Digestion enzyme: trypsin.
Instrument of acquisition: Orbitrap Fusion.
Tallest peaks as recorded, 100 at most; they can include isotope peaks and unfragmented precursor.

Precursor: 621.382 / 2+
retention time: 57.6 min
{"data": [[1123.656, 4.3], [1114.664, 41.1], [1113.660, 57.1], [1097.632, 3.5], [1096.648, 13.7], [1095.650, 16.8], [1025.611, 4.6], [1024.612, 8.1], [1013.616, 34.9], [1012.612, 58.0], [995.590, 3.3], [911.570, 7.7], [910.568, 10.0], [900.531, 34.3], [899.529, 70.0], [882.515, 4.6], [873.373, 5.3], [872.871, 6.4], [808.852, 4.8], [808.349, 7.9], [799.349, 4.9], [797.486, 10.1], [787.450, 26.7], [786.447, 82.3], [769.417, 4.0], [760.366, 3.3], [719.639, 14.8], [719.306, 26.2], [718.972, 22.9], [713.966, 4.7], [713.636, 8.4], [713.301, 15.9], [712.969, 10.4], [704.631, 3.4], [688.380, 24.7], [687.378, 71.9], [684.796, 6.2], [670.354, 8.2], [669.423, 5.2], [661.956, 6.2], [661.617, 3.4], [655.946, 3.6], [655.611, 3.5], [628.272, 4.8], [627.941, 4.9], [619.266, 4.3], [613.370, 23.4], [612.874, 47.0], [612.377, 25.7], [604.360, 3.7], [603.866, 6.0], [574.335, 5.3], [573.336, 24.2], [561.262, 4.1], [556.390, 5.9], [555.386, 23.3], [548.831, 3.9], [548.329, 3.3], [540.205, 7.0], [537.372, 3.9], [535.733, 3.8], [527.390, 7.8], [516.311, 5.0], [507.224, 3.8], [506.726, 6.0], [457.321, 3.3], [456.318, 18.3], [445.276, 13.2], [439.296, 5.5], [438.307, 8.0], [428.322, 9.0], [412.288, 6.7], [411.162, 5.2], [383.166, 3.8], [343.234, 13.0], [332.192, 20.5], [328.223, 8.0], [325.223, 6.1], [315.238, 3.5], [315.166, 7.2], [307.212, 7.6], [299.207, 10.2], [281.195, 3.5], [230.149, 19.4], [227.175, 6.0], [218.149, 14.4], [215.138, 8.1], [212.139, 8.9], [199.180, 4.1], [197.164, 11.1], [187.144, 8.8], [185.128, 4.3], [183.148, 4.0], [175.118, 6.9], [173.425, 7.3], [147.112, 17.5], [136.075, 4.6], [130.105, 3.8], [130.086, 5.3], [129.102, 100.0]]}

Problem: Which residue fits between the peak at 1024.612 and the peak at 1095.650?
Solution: A residue mass of 71.037, that of alanine (A), matches the observed gap of 71.038.

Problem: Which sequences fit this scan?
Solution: KTILVNGALNAK
Estimated probability: 99%
Could also be: none close

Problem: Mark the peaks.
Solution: [(129.102, "y1-H2O"), (130.086, "y1-NH3"), (130.105, "y1-H2O 13C"), (147.112, "y1"), (185.128, "internal AL"), (187.144, "internal TI-CO"), (199.180, "internal IL-CO"), (212.139, "b2-H2O"), (215.138, "internal TI"), (218.149, "y2"), (227.175, "internal IL"), (230.149, "b2"), (315.166, "y3-NH3"), (315.238, "a3"), (325.223, "b3-H2O"), (328.223, "internal TIL"), (332.192, "y3"), (343.234, "b3"), (428.322, "a4"), (438.307, "b4-H2O"), (445.276, "y4"), (456.318, "b4"), (457.321, "b4 13C"), (516.311, "y5"), (527.390, "a5"), (537.372, "b5-H2O"), (548.329, "b11++"), (548.831, "b11++ 13C"), (555.386, "b5"), (556.390, "b5 13C"), (573.336, "y6"), (574.335, "y6 13C"), (612.377, "prec-H2O++"), (612.874, "prec-NH3++"), (613.370, "prec-NH3++ 13C"), (669.423, "b6"), (670.354, "y7-NH3"), (687.378, "y7"), (688.380, "y7 13C"), (769.417, "y8-NH3"), (786.447, "y8"), (787.450, "y8 13C"), (797.486, "b8"), (899.529, "y9"), (900.531, "y9 13C"), (910.568, "b9"), (911.570, "b9 13C"), (995.590, "y10-NH3"), (1012.612, "y10"), (1013.616, "y10 13C"), (1024.612, "b10"), (1025.611, "b10 13C"), (1095.650, "b11"), (1096.648, "b11 13C"), (1113.660, "y11"), (1114.664, "y11 13C")]